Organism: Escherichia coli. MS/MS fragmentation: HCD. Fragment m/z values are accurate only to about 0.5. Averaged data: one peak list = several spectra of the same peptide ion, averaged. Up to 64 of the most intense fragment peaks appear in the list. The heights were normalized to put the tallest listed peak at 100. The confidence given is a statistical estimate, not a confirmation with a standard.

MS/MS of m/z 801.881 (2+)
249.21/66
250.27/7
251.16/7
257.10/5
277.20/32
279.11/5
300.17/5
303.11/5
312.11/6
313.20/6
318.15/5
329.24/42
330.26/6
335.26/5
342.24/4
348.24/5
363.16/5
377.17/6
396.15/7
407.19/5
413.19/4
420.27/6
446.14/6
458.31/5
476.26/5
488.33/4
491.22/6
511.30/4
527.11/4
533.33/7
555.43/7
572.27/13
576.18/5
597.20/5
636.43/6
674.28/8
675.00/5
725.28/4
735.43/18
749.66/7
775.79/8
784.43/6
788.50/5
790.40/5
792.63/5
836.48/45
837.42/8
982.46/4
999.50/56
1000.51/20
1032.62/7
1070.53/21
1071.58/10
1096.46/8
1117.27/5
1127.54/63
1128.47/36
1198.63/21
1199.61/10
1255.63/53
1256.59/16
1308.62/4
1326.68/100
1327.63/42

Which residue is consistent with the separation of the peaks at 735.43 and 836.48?
The residue matching the gap of 101.05 is threonine (T), residue mass 101.05.

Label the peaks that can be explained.
  249.21 a2
  277.20 b2
  329.24 y3
  348.24 b3
  476.26 b5
  533.33 b6
  572.27 y5
  735.43 y6
  836.48 y7
  837.42 y7 M+1
  982.46 y8-NH3
  999.50 y8
  1000.51 y8 M+1
  1070.53 y9
  1071.58 y9 M+1
  1127.54 y10
  1128.47 y10 M+1
  1198.63 y11
  1199.61 y11 M+1
  1255.63 y12
  1308.62 y13-H2O
  1326.68 y13
  1327.63 y13 M+1

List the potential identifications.
YIAGAGAYTYNEPGR [0.99]